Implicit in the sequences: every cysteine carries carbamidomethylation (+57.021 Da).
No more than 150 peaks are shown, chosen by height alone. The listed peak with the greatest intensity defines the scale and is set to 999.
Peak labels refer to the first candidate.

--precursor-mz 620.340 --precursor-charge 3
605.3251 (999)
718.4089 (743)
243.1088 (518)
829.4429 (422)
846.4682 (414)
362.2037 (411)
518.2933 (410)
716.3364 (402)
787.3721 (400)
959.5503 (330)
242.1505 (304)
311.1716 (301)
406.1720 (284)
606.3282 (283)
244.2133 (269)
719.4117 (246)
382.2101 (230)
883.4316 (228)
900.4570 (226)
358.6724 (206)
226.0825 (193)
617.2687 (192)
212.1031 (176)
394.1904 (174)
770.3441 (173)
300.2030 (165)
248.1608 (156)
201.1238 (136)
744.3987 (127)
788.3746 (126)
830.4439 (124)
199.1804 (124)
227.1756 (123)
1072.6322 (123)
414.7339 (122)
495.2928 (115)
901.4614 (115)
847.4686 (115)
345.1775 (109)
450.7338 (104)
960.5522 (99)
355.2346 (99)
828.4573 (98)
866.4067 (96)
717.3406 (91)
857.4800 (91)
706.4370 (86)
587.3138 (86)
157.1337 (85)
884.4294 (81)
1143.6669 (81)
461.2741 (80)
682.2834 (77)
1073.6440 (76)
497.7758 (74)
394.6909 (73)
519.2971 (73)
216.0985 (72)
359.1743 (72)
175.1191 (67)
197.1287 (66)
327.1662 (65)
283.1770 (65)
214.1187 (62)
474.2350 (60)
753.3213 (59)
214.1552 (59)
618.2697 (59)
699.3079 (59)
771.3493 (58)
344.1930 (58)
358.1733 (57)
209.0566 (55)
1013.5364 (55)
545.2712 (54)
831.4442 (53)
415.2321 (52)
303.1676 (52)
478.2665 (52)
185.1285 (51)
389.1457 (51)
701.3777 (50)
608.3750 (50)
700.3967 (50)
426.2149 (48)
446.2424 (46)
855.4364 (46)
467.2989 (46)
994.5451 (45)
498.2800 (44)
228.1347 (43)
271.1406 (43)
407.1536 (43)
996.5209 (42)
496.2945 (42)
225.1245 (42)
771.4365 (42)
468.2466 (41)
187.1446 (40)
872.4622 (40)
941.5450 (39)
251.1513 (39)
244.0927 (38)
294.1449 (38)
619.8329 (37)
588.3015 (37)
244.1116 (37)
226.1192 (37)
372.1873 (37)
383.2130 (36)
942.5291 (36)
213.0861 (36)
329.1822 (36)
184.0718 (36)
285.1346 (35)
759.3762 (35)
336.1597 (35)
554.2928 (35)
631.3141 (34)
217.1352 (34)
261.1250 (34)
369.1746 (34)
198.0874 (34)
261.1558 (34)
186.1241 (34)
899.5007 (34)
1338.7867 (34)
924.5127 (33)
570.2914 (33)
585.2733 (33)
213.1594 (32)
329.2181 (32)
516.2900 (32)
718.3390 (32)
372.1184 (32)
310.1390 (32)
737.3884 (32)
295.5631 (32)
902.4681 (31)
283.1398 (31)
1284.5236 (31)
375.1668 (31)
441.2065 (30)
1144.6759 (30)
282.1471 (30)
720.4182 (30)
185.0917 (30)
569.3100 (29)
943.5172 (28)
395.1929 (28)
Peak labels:
int AL-CO: 157.1337
int AL: 185.1285
int NV-CO: 186.1241
int NT-H2O: 198.0874
int LL-CO: 199.1804
int IS: 201.1238
int PN: 212.1031
int NV: 214.1187
int LQ-CO: 214.1552
int NT: 216.0985
b2-NH3: 226.0825
int LL: 227.1756
int LQ: 242.1505
b2: 243.1088
b2+i: 244.1116
y2: 248.1608
int YP: 261.1250
int GVN: 271.1406
y6^2: 303.1676
int PNV: 311.1716
int QIS: 329.1822
y3-H2O: 344.1930
y3-NH3: 345.1775
int LLQ: 355.2346
int SGVN: 358.1733
y3: 362.2037
int GVNT: 372.1873
int YPN: 375.1668
int PNVA: 382.2101
int PNVA+i: 383.2130
b3-NH3: 389.1457
b3: 406.1720
y8-H2O^2: 414.7339
y8-H2O^2+i: 415.2321
y4: 461.2741
int YPNV: 474.2350
int PNVAL: 495.2928
int PNVAL+i: 496.2945
y5: 518.2933
y5+i: 519.2971
y6-H2O: 587.3138
y6-NH3: 588.3015
y6: 605.3251
y6+i: 606.3282
int PNVALL: 608.3750
b5: 617.2687
b5+i: 618.2697
b6-NH3: 699.3079
y7-H2O: 700.3967
y7-NH3: 701.3777
b6: 716.3364
b6+i: 717.3406
b6+2i: 718.3390
y7: 718.4089
y7+i: 719.4117
y7+2i: 720.4182
a7: 759.3762
b7-NH3: 770.3441
b7-NH3+i: 771.3493
b7: 787.3721
b7+i: 788.3746
y8-H2O: 828.4573
y8-NH3: 829.4429
y8-NH3+i: 830.4439
y8-NH3+2i: 831.4442
y8: 846.4682
y8+i: 847.4686
a8: 872.4622
b8-NH3: 883.4316
b8-NH3+i: 884.4294
b8: 900.4570
b8+i: 901.4614
b8+2i: 902.4681
y9-H2O: 941.5450
y9-NH3: 942.5291
y9: 959.5503
y9+i: 960.5522
b9-NH3: 996.5209
b9: 1013.5364
y10: 1072.6322
y10+i: 1073.6440
y11: 1143.6669
y11+i: 1144.6759
Hits:
- NQYPNVALLQISGVNTK	0.99
PTMs: none; Chemical formula: C82H135N23O26; Theoretical neutral mass: 1857.9949 Da; Matched intensity: 76%; Cleavages seen: 13 of 16; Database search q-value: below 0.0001; Protein's organism: Entamoeba histolytica; Order taken from the database: N1-Q2, P4-N5, T16-K17

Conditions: The sample is from Entamoeba histolytica HM-1:IMSS. Conditions of this sample: strain: HM-1:IMSS; material: trophozoites; genotype: empty vector (pEhEx-HA mock); treatment: DSP crosslinking; medium: BIS medium; extract: anti-HA co-immunoprecipitation eluate. For digestion, trypsin was used. Mass spectrometer: Orbitrap Fusion Lumos.